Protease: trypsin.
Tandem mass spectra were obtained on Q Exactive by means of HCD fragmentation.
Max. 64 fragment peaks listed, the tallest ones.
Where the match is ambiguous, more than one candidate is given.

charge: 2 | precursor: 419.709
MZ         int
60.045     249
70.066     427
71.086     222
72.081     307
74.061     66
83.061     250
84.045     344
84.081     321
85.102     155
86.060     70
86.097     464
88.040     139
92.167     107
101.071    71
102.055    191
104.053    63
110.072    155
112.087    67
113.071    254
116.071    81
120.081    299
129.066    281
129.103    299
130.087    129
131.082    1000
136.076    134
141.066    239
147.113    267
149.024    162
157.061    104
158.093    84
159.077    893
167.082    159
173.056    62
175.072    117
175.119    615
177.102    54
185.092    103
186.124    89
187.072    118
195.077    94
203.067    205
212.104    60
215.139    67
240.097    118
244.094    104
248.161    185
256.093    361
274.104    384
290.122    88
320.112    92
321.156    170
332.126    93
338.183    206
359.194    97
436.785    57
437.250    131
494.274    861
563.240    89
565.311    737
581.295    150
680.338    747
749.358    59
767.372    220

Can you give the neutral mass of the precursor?
The value is 837.403 Da, the product of (m/z − 1.00728) and 2.

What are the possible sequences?
1) ASDAGVYR	high

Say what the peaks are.
60.05 immonium S; 72.08 immonium V; 88.04 immonium D; 101.07 internal-AG-CO; 112.09 immonium R-NH3; 129.07 internal-AG; 131.08 a2; 136.08 immonium Y; 141.07 b2-H2O; 158.09 y1-NH3; 159.08 b2; 175.07 internal-SD-CO; 175.12 y1; 187.07 internal-DA; 203.07 internal-SD; 244.09 internal-DAG; 256.09 b3-H2O; 274.10 b3; 321.16 y2-NH3; 338.18 y2; 437.25 y3; 494.27 y4; 565.31 y5; 680.34 y6; 749.36 y7-H2O; 767.37 y7

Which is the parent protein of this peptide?
Versican core protein (Vcan, E9PYH0), residues 122 to 129.

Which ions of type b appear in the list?
b2 and b3.

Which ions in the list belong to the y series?
y1, y2, y3, y4, y5, y6 and y7.